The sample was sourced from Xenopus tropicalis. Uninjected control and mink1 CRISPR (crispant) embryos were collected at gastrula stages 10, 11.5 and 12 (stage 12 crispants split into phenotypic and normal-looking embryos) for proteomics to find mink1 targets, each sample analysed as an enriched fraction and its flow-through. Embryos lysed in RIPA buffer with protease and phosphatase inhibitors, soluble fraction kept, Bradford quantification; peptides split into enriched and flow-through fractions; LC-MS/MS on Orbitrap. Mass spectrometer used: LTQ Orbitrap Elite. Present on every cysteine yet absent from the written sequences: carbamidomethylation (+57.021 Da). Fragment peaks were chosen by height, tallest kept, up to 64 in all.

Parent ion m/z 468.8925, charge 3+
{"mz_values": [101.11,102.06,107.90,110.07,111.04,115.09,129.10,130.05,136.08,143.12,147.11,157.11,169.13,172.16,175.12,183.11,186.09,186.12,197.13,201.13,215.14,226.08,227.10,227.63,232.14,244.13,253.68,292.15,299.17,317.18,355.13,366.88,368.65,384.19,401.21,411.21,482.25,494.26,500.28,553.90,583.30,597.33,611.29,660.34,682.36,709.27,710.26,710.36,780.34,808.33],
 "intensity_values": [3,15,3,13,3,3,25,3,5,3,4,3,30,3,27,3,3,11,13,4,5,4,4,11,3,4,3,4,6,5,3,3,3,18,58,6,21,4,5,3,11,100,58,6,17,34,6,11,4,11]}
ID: RQGS[+79.9663]AEVPVPER
How sure: 99%
PTMs: phosphorylation on S4
Chemical formula: C55H94N19O22P
Theoretical neutral mass: 1403.6558 Da
Precursor mass error: -0.1 ppm
Intensity explained: 72%
Cleavages seen: 5 of 11
Stretches of unproven order: R1-E6, P10-E11
What each peak is: imm. E 102.06 | y1-H2O 157.11 | int(VP-CO) 169.13 | y1 175.12 | int(QG) 186.09 | int(VP) 197.13 | int(PE) 227.10 | y5 2+ 299.17 | b6 2+ 355.13 | y3-NH3 384.19 | y3 401.21 | b4-H3PO4 411.21 | b5-H3PO4 482.25 | y4 500.28 | y5 597.33 | b6-H3PO4 611.29 | b6 709.27 | b6 isotope 710.26 | b7-H3PO4 710.36 | a7 780.34 | b7 808.33